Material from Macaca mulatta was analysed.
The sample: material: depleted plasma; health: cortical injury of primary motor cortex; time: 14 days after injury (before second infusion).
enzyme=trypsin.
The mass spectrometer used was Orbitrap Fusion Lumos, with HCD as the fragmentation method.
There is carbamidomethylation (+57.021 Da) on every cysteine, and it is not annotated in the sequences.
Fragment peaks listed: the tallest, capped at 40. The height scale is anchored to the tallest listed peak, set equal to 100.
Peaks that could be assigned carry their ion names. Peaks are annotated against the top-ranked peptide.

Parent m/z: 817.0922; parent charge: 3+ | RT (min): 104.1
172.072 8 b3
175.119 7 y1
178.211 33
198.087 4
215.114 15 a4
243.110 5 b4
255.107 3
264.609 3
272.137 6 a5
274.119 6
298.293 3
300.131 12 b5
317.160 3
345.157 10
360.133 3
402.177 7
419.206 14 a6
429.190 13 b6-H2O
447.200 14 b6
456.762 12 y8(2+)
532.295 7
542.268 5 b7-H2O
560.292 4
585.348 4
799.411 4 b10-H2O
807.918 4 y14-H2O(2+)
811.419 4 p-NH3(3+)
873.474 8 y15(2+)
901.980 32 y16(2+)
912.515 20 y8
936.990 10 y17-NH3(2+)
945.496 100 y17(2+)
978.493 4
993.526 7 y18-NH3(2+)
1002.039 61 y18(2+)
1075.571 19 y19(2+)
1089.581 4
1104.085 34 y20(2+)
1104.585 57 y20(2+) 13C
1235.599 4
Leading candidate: GGGAGFISGLSYLELDNPAGNKRR
Estimated probability: 90%
Modifications: none
Chemical formula: C106H169N33O34
Theoretical neutral mass: 2448.2510 Da
Intensity explained: 82%
Cleavages seen: 9 of 23
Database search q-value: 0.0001
Measured neutral mass: 2448.255 Da
Residues whose order the peaks leave open: L10-D16, N17-R23